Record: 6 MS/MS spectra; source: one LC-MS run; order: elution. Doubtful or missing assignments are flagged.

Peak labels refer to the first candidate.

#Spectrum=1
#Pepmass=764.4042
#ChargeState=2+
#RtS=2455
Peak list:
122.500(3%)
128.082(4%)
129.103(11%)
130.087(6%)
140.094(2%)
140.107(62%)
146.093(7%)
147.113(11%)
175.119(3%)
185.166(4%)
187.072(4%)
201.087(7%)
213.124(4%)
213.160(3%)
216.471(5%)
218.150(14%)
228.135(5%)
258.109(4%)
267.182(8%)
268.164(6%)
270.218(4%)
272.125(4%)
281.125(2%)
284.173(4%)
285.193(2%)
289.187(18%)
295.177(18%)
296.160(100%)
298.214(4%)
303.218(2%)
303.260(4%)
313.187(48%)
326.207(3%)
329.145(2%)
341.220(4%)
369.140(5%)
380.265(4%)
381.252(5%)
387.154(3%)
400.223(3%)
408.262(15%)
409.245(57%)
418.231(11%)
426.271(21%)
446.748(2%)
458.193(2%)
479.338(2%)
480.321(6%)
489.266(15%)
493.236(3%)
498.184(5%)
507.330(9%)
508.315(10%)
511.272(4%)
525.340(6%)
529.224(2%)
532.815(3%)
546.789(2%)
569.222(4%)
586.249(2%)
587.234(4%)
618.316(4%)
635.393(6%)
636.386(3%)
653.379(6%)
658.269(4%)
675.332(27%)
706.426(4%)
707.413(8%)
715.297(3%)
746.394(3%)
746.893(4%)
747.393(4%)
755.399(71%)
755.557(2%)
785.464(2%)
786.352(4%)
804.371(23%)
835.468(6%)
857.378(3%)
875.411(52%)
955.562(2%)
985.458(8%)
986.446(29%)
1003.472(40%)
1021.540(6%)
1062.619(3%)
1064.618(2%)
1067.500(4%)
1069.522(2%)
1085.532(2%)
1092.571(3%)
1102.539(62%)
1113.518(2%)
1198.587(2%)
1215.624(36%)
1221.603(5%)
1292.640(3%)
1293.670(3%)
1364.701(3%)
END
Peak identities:
* 129.103 = y1-H2O
* 130.087 = y1-NH3
* 147.113 = y1
* 185.166 = IV-CO internal
* 187.072 = EG internal
* 201.087 = AE internal
* 213.160 = IV internal
* 218.150 = y2
* 228.135 = VQ internal
* 258.109 = AEG internal
* 270.218 = K[Propionyl]I-CO internal
* 272.125 = AEA internal
* 285.193 = a2
* 289.187 = y3
* 295.177 = b2-H2O
* 296.160 = b2-NH3
* 298.214 = K[Propionyl]I internal
* 313.187 = b2
* 329.145 = QAE internal
* 341.220 = IVQ internal
* 387.154 = AEGE internal
* 400.223 = y4-H2O
* 408.262 = b3-H2O
* 409.245 = b3-NH3
* 418.231 = y4
* 426.271 = b3
* 446.748 = b8-H2O^2+
* 489.266 = y5
* 493.236 = y10-H2O^2+
* 507.330 = b4-H2O
* 508.315 = b4-NH3
* 511.272 = b9-H2O^2+
* 525.340 = b4
* 546.789 = b10-H2O^2+
* 618.316 = y6
* 635.393 = b5-H2O
* 675.332 = y7
* 706.426 = b6-H2O
* 707.413 = b6-NH3
* 755.399 = prec-H2O^2+
* 804.371 = y8
* 835.468 = b7-H2O
* 875.411 = y9
* 985.458 = y10-H2O
* 986.446 = y10-NH3
* 1003.472 = y10
* 1021.540 = b9-H2O
* 1092.571 = b10-H2O
* 1102.539 = y11
* 1198.587 = y12-NH3
* 1215.624 = y12
* 1221.603 = b11-H2O
* 1292.640 = b12-H2O
Ranked matches:
#1 QK[Propionyl]IVQAEGEAEAAK (probable)
Formula: C65H110N18O24
Protein: Prohibitin-2 (PHB2, Q99623)
Taxon: Homo sapiens
Neutral mass: 1526.794 Da
Order not shown by the fragments: Q1-K2

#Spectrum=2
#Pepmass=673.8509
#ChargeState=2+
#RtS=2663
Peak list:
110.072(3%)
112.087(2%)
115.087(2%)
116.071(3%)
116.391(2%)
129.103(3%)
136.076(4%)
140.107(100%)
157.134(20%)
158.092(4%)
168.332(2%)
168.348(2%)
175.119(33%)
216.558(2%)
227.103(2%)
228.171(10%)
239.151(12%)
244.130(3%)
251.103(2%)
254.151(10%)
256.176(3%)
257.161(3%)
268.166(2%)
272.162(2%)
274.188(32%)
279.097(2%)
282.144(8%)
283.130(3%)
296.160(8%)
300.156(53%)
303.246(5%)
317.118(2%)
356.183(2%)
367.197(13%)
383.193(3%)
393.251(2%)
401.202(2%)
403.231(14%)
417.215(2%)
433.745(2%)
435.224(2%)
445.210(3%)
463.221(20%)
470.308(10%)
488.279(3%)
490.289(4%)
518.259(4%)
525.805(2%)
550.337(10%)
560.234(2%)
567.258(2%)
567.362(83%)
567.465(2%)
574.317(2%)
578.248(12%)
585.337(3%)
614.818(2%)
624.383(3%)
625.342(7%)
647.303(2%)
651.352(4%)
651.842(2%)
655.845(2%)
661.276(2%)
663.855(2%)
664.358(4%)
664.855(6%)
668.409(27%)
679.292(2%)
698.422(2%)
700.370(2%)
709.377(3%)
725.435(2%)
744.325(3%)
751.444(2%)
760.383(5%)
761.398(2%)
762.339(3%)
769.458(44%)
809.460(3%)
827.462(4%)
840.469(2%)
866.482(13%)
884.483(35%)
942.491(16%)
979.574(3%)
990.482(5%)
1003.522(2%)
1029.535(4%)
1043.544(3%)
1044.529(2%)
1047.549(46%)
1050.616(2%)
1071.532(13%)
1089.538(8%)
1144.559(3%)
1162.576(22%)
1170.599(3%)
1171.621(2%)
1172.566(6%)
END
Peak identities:
* 112.087 = R-NH3 immonium
* 136.076 = Y immonium
* 157.134 = a1
* 158.092 = y1-NH3
* 175.119 = y1
* 251.103 = DY-CO internal
* 256.176 = y2-H2O
* 257.161 = y2-NH3
* 272.162 = a2
* 274.188 = y2
* 279.097 = DY internal
* 282.144 = b2-H2O
* 283.130 = b2-NH3
* 296.160 = TPP internal
* 300.156 = b2
* 393.251 = PPVV internal
* 433.745 = y8-H2O^2+
* 435.224 = a3
* 445.210 = b3-H2O
* 463.221 = b3
* 470.308 = y4
* 550.337 = y5-NH3
* 560.234 = b4-H2O
* 567.362 = y5
* 578.248 = b4
* 668.409 = y6
* 679.292 = b5
* 751.444 = y7-H2O
* 769.458 = y7
* 884.483 = y8
* 1029.535 = y9-H2O
* 1047.549 = y9
* 1144.559 = y10-H2O
* 1162.576 = y10
Ranked matches:
#1 K[Propionyl]DYDTTPPVVR (likely)
#2 [Propionyl]-KDYDTTPPVVR (unlikely)
Same sequence; the site is what is uncertain.
Protein: Complement C3 (C3, Q2UVX4)
Taxon: Bos taurus
Neutral mass: 1345.687 Da

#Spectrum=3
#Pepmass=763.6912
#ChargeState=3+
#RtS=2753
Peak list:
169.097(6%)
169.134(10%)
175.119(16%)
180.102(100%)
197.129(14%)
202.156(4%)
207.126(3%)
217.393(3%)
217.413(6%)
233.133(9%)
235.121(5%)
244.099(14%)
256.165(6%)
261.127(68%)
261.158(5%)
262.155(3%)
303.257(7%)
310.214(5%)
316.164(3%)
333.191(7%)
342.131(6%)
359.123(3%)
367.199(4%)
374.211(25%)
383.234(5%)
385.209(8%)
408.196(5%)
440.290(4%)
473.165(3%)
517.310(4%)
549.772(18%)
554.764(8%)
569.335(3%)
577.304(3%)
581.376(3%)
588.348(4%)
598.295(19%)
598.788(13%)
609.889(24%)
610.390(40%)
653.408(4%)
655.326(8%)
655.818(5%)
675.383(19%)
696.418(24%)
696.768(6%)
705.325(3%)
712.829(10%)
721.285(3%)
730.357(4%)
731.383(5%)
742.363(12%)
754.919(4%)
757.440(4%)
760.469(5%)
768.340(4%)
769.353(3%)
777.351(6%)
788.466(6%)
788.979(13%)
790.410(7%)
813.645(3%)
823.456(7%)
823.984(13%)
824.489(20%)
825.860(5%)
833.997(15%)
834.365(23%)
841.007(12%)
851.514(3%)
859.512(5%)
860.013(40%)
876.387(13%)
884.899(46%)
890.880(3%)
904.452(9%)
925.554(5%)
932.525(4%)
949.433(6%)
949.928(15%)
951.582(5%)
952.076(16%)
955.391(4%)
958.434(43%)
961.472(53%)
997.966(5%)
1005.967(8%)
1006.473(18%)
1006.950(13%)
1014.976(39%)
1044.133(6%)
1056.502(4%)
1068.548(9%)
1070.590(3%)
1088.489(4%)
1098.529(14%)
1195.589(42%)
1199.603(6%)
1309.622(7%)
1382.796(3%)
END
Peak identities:
* 175.119 = y1
* 197.129 = b2-CH4SO
* 207.126 = PH-CO internal
* 233.133 = a2
* 235.121 = PH internal
* 256.165 = AK[Propionyl] internal
* 261.127 = b2
* 262.155 = y2
* 310.214 = b3-CH4SO
* 316.164 = y3-NH3
* 333.191 = y3
* 359.123 = NED internal
* 374.211 = b3
* 408.196 = M[Oxidation]LF internal
* 473.165 = NEDN internal
* 517.310 = y4
* 549.772 = y10^2+
* 588.348 = y5
* 598.295 = y11^2+
* 655.326 = y12^2+
* 675.383 = y6
* 712.829 = y13^2+
* 742.363 = prec-CH4SO^3+
* 768.340 = y14-H2O^2+
* 777.351 = y14^2+
* 790.410 = y7
* 825.860 = y15-NH3^2+
* 834.365 = y15^2+
* 876.387 = y16-NH3^2+
* 884.899 = y16^2+
* 904.452 = y8
* 949.433 = y17-H2O^2+
* 949.928 = y17-NH3^2+
* 958.434 = y17^2+
* 961.472 = y9
* 1006.473 = y18-NH3^2+
* 1014.976 = y18^2+
* 1088.489 = y19^2+
* 1098.529 = y10
* 1195.589 = y11
* 1309.622 = y12
Ranked matches:
#1 IM[Oxidation]LFTNEDNPHGNDSAK[Propionyl]ASR (probable)
Formula: C95H149N29O35S
Protein: X-ray repair cross-complementing protein 6 (XRCC6, P12956)
Taxon: Homo sapiens
Neutral mass: 2288.052 Da
Order not shown by the fragments: none

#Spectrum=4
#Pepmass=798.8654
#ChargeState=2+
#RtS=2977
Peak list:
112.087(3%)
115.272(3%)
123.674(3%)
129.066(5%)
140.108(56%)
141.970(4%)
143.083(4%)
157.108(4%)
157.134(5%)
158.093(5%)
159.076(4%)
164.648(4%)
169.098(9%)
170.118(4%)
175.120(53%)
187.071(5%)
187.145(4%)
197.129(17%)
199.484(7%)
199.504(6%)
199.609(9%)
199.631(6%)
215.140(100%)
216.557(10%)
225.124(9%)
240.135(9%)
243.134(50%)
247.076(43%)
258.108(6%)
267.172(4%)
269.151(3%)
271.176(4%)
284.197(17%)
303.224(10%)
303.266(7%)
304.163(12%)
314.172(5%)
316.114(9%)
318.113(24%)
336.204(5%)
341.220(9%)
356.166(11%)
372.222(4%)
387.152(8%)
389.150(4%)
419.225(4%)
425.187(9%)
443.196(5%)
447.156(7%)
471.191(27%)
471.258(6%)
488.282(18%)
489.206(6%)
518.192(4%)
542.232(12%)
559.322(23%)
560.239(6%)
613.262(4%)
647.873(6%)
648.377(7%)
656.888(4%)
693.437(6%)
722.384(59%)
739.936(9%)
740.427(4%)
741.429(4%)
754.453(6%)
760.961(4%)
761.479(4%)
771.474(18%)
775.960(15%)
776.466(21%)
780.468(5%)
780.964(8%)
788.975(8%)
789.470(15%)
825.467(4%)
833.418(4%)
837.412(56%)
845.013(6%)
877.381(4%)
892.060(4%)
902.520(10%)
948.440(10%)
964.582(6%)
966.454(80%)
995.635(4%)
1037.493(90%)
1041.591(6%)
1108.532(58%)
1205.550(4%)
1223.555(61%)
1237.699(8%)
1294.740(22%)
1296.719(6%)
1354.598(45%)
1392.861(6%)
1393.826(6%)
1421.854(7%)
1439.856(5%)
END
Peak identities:
* 112.087 = R-NH3 immonium
* 143.083 = AA internal
* 157.108 = y1-H2O
* 158.093 = y1-NH3
* 159.076 = DA-CO internal
* 175.120 = y1
* 187.071 = DA internal
* 215.140 = a2
* 225.124 = b2-H2O
* 243.134 = b2
* 247.076 = MD internal
* 258.108 = DAA internal
* 304.163 = y2
* 314.172 = K[Propionyl]E internal
* 316.114 = AED internal
* 318.113 = MDA internal
* 356.166 = b3-H2O
* 387.152 = DAAE internal
* 389.150 = MDAA internal
* 471.191 = b4-H2O
* 471.258 = y3-NH3
* 488.282 = y3
* 489.206 = b4
* 542.232 = b5-H2O
* 559.322 = y4
* 560.239 = b5
* 613.262 = b6-H2O
* 722.384 = y5
* 837.412 = y6
* 948.440 = y7-H2O
* 966.454 = y7
* 1037.493 = y8
* 1108.532 = y9
* 1205.550 = y10-H2O
* 1223.555 = y10
* 1354.598 = y11
Ranked matches:
#1 EIMDAAEDYAK[Propionyl]ER (probable)
Formula: C67H105N17O26S
Protein: Aspartate--tRNA ligase, cytoplasmic (DARS1, P14868)
Taxon: Homo sapiens
Neutral mass: 1595.716 Da
Order not shown by the fragments: E1-I2

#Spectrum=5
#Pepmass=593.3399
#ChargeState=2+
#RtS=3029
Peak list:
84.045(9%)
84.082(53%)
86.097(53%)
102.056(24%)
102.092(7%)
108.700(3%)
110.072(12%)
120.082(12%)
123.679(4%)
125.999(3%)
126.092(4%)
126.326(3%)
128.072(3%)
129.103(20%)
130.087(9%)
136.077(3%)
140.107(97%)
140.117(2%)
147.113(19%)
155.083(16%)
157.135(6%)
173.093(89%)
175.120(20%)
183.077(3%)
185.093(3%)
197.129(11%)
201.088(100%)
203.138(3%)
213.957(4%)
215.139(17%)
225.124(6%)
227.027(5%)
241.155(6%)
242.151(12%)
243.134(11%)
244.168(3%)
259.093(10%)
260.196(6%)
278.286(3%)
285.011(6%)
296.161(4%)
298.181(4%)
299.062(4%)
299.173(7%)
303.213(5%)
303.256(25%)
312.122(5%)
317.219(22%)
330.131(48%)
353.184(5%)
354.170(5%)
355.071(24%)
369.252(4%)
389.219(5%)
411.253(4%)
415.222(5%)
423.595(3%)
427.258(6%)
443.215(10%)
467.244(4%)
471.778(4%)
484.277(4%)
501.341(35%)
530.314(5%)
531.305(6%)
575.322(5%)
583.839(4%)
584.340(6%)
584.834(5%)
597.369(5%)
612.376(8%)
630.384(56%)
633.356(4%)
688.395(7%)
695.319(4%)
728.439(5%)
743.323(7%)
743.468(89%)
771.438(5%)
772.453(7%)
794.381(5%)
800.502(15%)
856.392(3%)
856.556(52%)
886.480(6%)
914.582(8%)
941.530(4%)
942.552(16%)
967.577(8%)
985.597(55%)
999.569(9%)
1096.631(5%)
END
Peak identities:
* 84.045 = E-H2O immonium
* 84.082 = K-NH3 immonium
* 86.097 = L/I immonium
* 102.056 = E immonium
* 129.103 = y1-H2O
* 130.087 = y1-NH3
* 147.113 = y1
* 173.093 = a2
* 183.077 = b2-H2O
* 201.088 = b2
* 215.139 = EI-CO internal
* 225.124 = EI-H2O internal
* 242.151 = K[Propionyl]G internal
* 243.134 = EI internal
* 259.093 = EE internal
* 260.196 = y2
* 312.122 = b3-H2O
* 317.219 = y3
* 330.131 = b3
* 415.222 = a4
* 427.258 = LEK[Propionyl] internal
* 443.215 = b4
* 484.277 = LEK[Propionyl]G internal
* 501.341 = y4
* 584.340 = prec-H2O^2+
* 584.834 = prec-NH3^2+
* 612.376 = y5-H2O
* 630.384 = y5
* 743.468 = y6
* 856.556 = y7
* 967.577 = y8-H2O
* 985.597 = y8
* 1096.631 = y9-H2O
Ranked matches:
#1 AEEILEK[Propionyl]GLK (probable)
Formula: C53H92N12O18
Protein: Large ribosomal subunit protein uL5 (RPL11, P62913)
Taxon: Homo sapiens
Neutral mass: 1184.665 Da
Order not shown by the fragments: A1-E2

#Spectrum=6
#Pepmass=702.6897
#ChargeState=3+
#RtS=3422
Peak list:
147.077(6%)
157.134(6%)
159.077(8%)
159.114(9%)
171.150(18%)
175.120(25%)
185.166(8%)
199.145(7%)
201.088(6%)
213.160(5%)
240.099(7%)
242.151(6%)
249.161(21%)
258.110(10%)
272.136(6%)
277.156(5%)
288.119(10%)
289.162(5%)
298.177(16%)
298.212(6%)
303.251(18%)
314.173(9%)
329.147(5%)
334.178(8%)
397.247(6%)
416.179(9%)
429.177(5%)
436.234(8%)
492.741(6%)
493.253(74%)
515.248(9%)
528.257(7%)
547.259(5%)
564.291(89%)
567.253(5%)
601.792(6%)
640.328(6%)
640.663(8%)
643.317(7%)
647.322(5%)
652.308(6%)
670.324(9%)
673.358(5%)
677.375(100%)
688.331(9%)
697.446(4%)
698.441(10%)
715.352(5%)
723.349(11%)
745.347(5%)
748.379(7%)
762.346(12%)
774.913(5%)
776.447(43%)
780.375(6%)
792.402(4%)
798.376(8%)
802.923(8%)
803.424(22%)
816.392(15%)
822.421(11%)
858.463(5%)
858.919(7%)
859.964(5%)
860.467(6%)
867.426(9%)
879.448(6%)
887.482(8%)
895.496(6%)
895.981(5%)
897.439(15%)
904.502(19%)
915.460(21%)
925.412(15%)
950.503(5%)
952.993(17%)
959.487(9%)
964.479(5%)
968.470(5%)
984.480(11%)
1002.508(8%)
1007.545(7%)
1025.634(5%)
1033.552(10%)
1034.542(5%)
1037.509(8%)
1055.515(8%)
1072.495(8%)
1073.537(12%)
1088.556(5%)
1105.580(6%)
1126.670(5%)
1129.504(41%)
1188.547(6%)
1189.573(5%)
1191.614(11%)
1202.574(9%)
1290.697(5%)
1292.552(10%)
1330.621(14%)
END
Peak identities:
* 147.077 = a2
* 159.077 = SA internal
* 175.120 = y1
* 185.166 = VI-CO internal
* 201.088 = AE internal
* 213.160 = VI internal
* 240.099 = EQ-H2O internal
* 242.151 = GK[Propionyl] internal
* 258.110 = EQ internal
* 272.136 = y2-NH3
* 288.119 = SAE internal
* 289.162 = y2
* 329.147 = AEQ internal
* 416.179 = SAEQ internal
* 429.177 = b6-H2O
* 436.234 = y3
* 492.741 = b12-H2O^2+
* 493.253 = y4
* 528.257 = b13-H2O^2+
* 547.259 = y5-NH3
* 564.291 = y5
* 601.792 = b14^2+
* 670.324 = b8-H2O
* 677.375 = y6
* 688.331 = b8
* 715.352 = b16^2+
* 745.347 = b9
* 776.447 = y7
* 798.376 = b10-H2O
* 816.392 = b10
* 887.482 = y8-NH3
* 897.439 = b11-H2O
* 904.502 = y8
* 915.460 = b11
* 984.480 = b12-H2O
* 1002.508 = b12
* 1033.552 = y9
* 1055.515 = b13-H2O
* 1073.537 = b13
* 1191.614 = y11
* 1202.574 = b14
* 1290.697 = y12
* 1330.621 = b15
Ranked matches:
#1 SSGSGAGK[Propionyl]GAVSAEQVIAGFNR (likely)
Neutral mass: 2105.047 Da

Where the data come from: The material is from Homo sapiens. Sample details: strain: U2OS; material: cells (histone gel bands from total extract). The enzyme used for digestion was trypsin. Spectra were recorded on Q Exactive HF using HCD fragmentation.